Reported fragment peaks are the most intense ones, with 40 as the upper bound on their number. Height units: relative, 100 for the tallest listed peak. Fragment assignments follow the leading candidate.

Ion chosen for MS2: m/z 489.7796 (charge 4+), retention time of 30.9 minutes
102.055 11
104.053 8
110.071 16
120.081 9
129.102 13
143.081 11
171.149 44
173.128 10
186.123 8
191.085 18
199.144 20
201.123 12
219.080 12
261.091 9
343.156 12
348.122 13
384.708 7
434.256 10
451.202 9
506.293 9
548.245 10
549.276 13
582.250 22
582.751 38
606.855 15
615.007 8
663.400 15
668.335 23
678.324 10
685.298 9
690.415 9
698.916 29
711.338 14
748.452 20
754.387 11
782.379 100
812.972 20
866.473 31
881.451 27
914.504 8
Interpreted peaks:
506.29: y_5
690.42: y_7 +AI
914.50: y_9 +SH
606.86: y_12²⁺ +GKI
663.40: y_13²⁺ +L
698.92: y_14²⁺ +A
748.45: y_15²⁺ +V
812.97: y_16²⁺ +E
615.01: y_18³⁺ +SM
201.12: b_2 +IS
129.10: y_1-H2O
173.13: a_2
348.12: internal SME
102.06: imm E
104.05: imm M
110.07: imm H
Peptide: ISMEVALGKISHAISSGKK, probability 99%
PTMs: none
Calculated mass: 1955.0874 Da
Error: +1.0 ppm
Intensity explained: 31%
Bonds covered: 10 of 18
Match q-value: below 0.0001
Taxon: Akkermansia muciniphila

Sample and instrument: The sample analysed here came from Akkermansia muciniphila ATCC BAA-835. Experimental condition: strain: MucT (ATCC BAA-835); material: cells; medium: basal medium; treatment: vehicle control; time: 21 h. Digestion protease: trypsin. The spectra come from Orbitrap Exploris 480, and fragmentation was by HCD.